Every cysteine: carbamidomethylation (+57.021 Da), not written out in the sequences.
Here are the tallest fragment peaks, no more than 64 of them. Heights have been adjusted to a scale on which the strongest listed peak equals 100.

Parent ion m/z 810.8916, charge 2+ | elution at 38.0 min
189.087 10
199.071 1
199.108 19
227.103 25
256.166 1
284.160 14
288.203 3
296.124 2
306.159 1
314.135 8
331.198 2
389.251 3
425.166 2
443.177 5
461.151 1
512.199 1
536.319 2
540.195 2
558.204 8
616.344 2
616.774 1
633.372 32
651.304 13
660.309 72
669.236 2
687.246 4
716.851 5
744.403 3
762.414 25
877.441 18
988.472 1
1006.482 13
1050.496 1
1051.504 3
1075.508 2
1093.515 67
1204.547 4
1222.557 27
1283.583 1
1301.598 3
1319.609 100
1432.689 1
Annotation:
288.203	y2
389.251	y3
536.319	y4
633.372	y5
762.414	y6
877.441	y7
1006.482	y8
1093.515	y9
1222.557	y10
1319.609	y11
660.309	y11 2+
1432.689	y12
716.851	y12 2+
189.087	b2
616.344	y5-NH3
744.403	y6-H2O
988.472	y8-H2O
1075.508	y9-H2O
1204.547	y10-H2O
1301.598	y11-H2O
651.304	y11-H2O 2+
284.160	b3-H2O
199.108	int(PE-CO)
227.103	int(PE)
296.124	int(PES-H2O)
314.135	int(PES)
443.177	int(PESE)
461.151	int(ESED)
558.204	int(PESED)
687.246	int(PESEDE)
ID: STIPESEDEPFTIR [99%]
PTMs: none; Chemical formula: C70H109N17O27; Calculated monoisotopic mass: 1619.7679 Da; Precursor error: +0.5 ppm; Cleavages seen: 11 of 13; Protein: Pyruvate dehydrogenase E1 component subunit alpha, mitochondrial (CTHT_0069820, G0SHF3); Neutral mass: 1619.769 Da; Order not shown by the fragments: S1-T2, I13-R14

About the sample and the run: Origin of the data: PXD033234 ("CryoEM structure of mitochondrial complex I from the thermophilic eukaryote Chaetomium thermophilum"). Organism of origin: Thermochaetoides thermophila. Recorded for this sample: material: purified mitochondrial complex I. enzyme=trypsin. Precursors were fragmented using HCD; instrument: Orbitrap Fusion Lumos.